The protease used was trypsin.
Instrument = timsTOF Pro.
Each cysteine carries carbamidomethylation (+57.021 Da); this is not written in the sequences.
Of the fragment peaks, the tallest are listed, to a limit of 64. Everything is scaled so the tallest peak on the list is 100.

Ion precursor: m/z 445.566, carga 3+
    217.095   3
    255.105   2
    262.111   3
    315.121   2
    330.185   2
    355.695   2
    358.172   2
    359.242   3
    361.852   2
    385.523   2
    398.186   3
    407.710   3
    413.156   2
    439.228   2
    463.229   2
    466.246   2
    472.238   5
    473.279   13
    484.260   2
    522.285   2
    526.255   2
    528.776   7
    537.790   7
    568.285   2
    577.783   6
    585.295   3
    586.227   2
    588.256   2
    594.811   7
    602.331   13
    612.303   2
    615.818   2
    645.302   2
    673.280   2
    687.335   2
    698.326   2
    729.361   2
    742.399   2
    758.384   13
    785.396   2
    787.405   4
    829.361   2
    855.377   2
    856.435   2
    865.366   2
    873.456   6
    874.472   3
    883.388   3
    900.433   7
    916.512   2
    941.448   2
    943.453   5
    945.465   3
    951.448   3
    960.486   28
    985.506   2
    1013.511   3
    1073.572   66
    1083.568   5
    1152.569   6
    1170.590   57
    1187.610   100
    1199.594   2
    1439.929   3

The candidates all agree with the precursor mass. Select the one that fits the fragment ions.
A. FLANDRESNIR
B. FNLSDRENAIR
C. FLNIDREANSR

Option B. Matched b and y ions per candidate: 1 for A, 7 for B and 2 for C.

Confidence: 0.99
Fragment ions:
359.242  y3
473.279  y4
602.331  y5
873.456  y7
960.486  y8
1073.572  y9
1187.610  y10
585.295  y5-NH3
856.435  y7-NH3
943.453  y8-NH3
472.238  y8-NH3 2+
528.776  y9-NH3 2+
1170.590  y10-NH3
358.172  b3-NH3